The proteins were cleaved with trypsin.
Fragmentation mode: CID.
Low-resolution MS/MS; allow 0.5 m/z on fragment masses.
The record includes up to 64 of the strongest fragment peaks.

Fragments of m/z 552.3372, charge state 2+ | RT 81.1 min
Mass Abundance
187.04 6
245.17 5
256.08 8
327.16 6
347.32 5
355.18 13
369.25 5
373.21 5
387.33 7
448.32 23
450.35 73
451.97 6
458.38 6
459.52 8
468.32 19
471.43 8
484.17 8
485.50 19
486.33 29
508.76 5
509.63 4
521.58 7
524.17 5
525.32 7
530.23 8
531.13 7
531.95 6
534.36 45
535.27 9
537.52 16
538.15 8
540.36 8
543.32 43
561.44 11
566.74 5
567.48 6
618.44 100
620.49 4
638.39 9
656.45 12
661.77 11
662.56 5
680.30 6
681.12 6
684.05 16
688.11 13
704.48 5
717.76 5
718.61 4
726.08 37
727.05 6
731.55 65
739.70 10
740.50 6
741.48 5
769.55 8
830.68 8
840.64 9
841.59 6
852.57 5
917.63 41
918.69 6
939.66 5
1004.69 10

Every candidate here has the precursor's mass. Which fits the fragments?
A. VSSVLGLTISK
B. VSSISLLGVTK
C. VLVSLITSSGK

Chosen: A (VSSVLGLTISK).

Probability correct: 0.99
Ions assigned:
b2: 187.04
b3-H2O: 256.08
y3: 347.32
b4-H2O: 355.18
b4: 373.21
y4: 448.32
y9-H2O^2+: 450.35
a5: 458.38
y9^2+: 459.52
b5-H2O: 468.32
b5: 486.33
b6-H2O: 525.32
y5: 561.44
y6: 618.44
b7-H2O: 638.39
b7: 656.45
y7: 731.55
y8: 830.68
b9-H2O: 852.57
y9: 917.63
y9 isotope: 918.69
b10-H2O: 939.66
y10: 1004.69